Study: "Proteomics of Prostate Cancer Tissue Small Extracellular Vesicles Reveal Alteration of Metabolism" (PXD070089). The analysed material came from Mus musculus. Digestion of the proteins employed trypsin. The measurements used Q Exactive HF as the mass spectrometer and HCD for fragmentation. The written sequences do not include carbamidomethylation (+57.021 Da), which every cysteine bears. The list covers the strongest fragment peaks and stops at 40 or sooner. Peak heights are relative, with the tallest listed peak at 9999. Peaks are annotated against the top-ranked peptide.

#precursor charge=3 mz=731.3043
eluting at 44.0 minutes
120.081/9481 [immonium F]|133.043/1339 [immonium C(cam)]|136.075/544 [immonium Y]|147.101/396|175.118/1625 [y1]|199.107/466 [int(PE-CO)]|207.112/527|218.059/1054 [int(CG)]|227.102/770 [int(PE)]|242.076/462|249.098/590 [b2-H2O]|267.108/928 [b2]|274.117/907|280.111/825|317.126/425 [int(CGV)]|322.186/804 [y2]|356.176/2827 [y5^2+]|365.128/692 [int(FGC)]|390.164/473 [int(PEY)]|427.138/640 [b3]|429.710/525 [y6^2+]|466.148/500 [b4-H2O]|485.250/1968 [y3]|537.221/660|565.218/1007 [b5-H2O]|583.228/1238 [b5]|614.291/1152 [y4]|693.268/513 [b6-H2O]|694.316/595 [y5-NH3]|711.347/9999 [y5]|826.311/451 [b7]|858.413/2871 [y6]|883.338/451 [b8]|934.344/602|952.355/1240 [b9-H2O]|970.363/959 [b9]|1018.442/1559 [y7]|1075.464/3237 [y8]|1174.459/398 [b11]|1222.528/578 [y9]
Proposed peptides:
1. EHCGVQN[Deamidated]GSFGCFPEYFR (98%)
Theoretical neutral mass: 2190.8888 Da
Matched intensity: 92%
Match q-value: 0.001
Source protein: Mucin-2 (Fcgbpl1, E9PVG8)
Location: 429-446
Neutral mass: 2190.891 Da
Residues whose order the peaks leave open: E1-H2, G4-V5, Q6-N7